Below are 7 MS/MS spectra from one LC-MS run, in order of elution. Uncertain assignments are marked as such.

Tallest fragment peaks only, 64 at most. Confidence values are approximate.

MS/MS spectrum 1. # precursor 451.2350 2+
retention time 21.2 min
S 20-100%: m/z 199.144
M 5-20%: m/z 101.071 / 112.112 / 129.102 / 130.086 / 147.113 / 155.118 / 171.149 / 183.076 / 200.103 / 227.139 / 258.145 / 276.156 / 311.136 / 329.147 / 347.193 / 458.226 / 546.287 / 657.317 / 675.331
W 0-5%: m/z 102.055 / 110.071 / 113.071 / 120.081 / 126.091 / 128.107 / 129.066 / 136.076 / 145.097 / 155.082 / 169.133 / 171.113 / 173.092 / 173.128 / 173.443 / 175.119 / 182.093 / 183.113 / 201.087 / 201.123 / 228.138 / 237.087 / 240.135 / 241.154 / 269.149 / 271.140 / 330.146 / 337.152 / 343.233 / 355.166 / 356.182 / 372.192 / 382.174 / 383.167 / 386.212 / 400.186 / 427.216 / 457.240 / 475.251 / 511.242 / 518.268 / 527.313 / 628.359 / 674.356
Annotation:
147.11,y1 +K
276.16,y2 +E
347.19,y3 +A
475.25,y4 +Q
546.29,y5 +A
675.33,y6 +E
227.14,b2 +[+26.0157]-SL
356.18,b3 +E
427.22,b4 +A
129.10,y1-H2O
130.09,y1-NH3
258.15,y2-H2O
457.24,y4-H2O
458.23,y4-NH3
657.32,y6-H2O
199.14,a2
173.09,internal EA-CO
183.08,internal EA-H2O
200.10,internal AQ
201.09,internal EA
271.14,internal AQA
311.14,internal EAQ-H2O
329.15,internal EAQ
400.19,internal EAQA
101.07,Imm-Q
102.06,Imm-E
Top candidate: [+26.0157]-SLEAQAEK
Confidence in the match: 85%

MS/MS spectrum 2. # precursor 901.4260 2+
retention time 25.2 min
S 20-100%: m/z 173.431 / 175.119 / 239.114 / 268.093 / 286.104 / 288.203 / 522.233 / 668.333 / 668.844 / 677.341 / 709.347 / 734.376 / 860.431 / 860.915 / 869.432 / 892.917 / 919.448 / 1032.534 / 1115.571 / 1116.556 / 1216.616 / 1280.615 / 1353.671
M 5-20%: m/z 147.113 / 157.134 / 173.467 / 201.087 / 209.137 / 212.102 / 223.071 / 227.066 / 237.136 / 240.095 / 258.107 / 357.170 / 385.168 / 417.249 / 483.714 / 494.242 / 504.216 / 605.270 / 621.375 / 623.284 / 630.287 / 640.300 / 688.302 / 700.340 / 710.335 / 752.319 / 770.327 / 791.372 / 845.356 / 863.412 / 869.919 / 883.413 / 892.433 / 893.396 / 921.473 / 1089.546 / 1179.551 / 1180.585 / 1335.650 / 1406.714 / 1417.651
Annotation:
175.12,y1 +R
288.20,y2 +I
417.25,y3 +E
734.38,y6 +STE
919.45,y8 +GQ
1032.53,y9 +L
1179.55,y10 +M[+15.9949]
1280.62,y11 +T
1417.65,y12 +H
709.35,y12++
286.10,b2 +[+42.0106]-NE
385.17,b3 +V
522.23,b4 +H
623.28,b5 +T
770.33,b6 +M[+15.9949]
883.41,b7 +L
1115.57,y10-CH4SO
1216.62,y11-CH4SO
1353.67,y12-CH4SO
677.34,y12-CH4SO++
700.34,y12-H2O++
268.09,b2-H2O
504.22,b4-H2O
605.27,b5-H2O
258.11,a2
357.17,a3
869.43,parent-CH4SO++
892.43,parent-H2O++
892.92,parent-NH3++
237.14,internal VH
239.11,internal HT
Top candidate: [+42.0106]-NEVHTM[+15.9949]LGQSTEEIR
Confidence in the match: 85%

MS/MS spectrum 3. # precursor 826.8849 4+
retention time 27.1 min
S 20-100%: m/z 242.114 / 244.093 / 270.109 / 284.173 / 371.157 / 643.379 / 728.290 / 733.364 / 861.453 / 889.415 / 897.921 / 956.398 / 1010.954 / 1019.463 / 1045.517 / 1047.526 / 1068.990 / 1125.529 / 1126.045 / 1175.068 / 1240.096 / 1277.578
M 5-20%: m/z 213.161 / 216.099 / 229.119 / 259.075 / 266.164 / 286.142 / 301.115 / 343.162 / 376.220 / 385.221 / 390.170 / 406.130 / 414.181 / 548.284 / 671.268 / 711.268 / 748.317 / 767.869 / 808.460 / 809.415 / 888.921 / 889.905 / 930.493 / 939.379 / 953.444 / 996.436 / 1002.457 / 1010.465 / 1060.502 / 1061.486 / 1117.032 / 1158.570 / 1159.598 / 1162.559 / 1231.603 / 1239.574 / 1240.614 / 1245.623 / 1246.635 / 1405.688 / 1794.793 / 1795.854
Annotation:
284.17,y2 +HK
385.22,y3 +T
548.28,y4 +Y
733.36,y6 +GQ
861.45,y7 +K
1047.53,y9 +GE
1162.56,y10 +D
1277.58,y11 +D
1405.69,y12 +K
767.87,y13++ +E
897.92,y15++ +PY
1019.46,y17++ +NE
1068.99,y18++ +V
1175.07,y20++ +VL
270.11,b2 +[+26.0157]-NE
371.16,b3 +T
671.27,b7
728.29,b8 +G
956.40,b10 +VE
266.16,y2-H2O
888.92,y15-H2O++
889.42,y15-NH3++
953.44,y16-H2O++
1010.47,y17-H2O++
1010.95,y17-NH3++
1117.03,y19-NH3++
939.38,b10-NH3
242.11,a2
343.16,a3
213.16,internal VL
216.10,internal TGG
229.12,internal VE
244.09,internal NE
286.14,internal EGV
301.12,internal GGGE
390.17,internal EPY
748.32,internal PYEKDD
Top candidate: [+26.0157]-NETGGGEGVEVLVNEPYEKDDGEKGQYTHK
Confidence in the match: 85%

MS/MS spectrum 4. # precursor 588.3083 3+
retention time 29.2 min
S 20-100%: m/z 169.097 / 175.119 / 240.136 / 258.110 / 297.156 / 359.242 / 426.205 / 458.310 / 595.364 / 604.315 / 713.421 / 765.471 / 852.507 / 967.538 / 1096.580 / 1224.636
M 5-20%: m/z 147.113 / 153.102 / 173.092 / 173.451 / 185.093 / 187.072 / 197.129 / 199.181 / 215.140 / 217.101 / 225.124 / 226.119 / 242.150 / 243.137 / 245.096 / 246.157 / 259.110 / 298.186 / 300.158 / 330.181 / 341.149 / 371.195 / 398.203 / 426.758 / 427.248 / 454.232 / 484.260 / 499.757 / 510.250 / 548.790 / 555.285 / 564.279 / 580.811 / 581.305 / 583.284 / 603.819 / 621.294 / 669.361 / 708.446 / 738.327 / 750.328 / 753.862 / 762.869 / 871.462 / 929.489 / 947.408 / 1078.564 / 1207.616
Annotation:
175.12,y1 +R
246.16,y2 +A
359.24,y3 +L
458.31,y4 +V
595.36,y5 +H
298.19,y5++
708.45,y6 +L
765.47,y7 +G
852.51,y8 +S
426.76,y8++
967.54,y9 +D
484.26,y9++
1096.58,y10 +E
548.79,y10++
1224.64,y11 +Q
669.36,y12++ +L
169.10,b2 +[+26.0157]-AA
240.14,b3 +A
297.16,b4 +G
426.21,b5 +E
1078.56,y10-H2O
1207.62,y11-NH3
603.82,y11-H2O++
604.32,y11-NH3++
398.20,a5
187.07,internal GE
242.15,internal LQ
258.11,internal QE
300.16,internal GEL
371.20,internal ELQ
Top candidate: [+26.0157]-AAAGELQEDSGLHVLAR
Confidence in the match: 90%

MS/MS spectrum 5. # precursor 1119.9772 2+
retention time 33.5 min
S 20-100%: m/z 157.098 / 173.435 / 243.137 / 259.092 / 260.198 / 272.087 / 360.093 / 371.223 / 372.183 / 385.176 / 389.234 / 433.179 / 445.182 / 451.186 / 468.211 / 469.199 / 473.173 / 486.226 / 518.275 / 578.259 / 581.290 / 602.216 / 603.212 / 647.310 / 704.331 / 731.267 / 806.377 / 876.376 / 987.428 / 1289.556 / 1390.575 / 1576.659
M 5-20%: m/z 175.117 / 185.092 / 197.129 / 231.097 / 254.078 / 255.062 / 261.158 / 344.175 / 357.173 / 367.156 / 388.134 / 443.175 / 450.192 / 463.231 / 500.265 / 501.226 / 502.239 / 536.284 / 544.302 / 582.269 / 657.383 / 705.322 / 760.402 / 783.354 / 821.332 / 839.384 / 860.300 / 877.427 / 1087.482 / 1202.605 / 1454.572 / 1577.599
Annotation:
261.16,y2 +NK
647.31,y5 +EEQ
704.33,y6 +G
876.38,y8 +GD
1454.57,y13
272.09,b2 +[+42.0106]-DN
385.18,b3 +L
486.23,b4 +T
501.23,y4-NH3
987.43,y9-NH3
1087.48,y10-CH4SO
1576.66,y14-CH4SO
254.08,b2-H2O
255.06,b2-NH3
468.21,b4-H2O
469.20,b4-NH3
581.29,b5-H2O
357.17,a3
Top candidate: [+42.0106]-DNLTLWTSDM[+15.9949]QGDGEEQNK
Confidence in the match: 40%

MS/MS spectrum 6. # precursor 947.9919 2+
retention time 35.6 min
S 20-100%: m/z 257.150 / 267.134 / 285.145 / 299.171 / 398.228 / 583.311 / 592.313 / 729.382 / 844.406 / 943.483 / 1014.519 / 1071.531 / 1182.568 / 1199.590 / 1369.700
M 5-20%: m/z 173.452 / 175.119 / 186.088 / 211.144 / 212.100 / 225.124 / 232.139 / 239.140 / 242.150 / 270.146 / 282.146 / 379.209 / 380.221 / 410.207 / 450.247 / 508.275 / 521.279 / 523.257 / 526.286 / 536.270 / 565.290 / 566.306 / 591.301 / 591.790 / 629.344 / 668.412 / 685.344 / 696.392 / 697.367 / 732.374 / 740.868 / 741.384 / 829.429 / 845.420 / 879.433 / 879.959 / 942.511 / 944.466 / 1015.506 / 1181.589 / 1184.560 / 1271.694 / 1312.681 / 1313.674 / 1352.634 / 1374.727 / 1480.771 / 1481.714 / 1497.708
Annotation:
175.12,y1 +R
232.14,y2 +G
379.21,y3 +F
450.25,y4 +A
521.28,y5 +A
592.31,y6 +A
729.38,y7 +H
844.41,y8 +D
943.48,y9 +V
1014.52,y10 +A
1071.53,y11 +G
536.27,y11++
1199.59,y12 +Q
1312.68,y13 +I
1369.70,y14 +G
685.34,y14++
285.15,b2 +[+42.0106]-LE
398.23,b3 +L
526.29,b4 +Q
583.31,b5 +G
696.39,b6 +I
1181.59,y12-H2O
1182.57,y12-NH3
591.30,y12-H2O++
591.79,y12-NH3++
740.87,y15-NH3++
267.13,b2-H2O
380.22,b3-H2O
508.28,b4-H2O
565.29,b5-H2O
257.15,a2
186.09,internal QG
242.15,internal LQ
299.17,internal LQG
1313.67,y13 isotope
Top candidate: [+42.0106]-LELQGIQGAVDHAAAFGR
Confidence in the match: 85%

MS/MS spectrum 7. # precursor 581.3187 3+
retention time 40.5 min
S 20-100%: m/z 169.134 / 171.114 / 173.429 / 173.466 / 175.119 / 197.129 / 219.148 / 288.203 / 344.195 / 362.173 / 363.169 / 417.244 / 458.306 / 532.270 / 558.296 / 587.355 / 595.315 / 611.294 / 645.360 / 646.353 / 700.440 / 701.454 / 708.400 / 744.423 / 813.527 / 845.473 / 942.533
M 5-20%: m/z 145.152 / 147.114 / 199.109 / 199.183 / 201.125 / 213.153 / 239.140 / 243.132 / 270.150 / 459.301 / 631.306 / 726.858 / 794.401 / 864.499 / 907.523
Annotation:
175.12,y1 +R
288.20,y2 +I
417.24,y3 +E
532.27,y4 +D
645.36,y5 +I
744.42,y6 +V
845.47,y7 +T
942.53,y8 +P
197.13,b2 +[+26.0157]-AV
344.20,b3 +F
558.30,b5 +VD
169.13,a2
171.11,internal PT-CO
199.11,internal PT
201.13,internal TV
243.13,internal LE
362.17,internal FVD
Top candidate: [+26.0157]-AVFVDLEPTVIDEIR
Confidence in the match: 90%

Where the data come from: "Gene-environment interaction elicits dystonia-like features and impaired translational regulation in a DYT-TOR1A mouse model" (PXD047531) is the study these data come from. Source organism: Mus musculus. The digesting enzyme was trypsin. MS instrument: Orbitrap Fusion | fragmentation: HCD.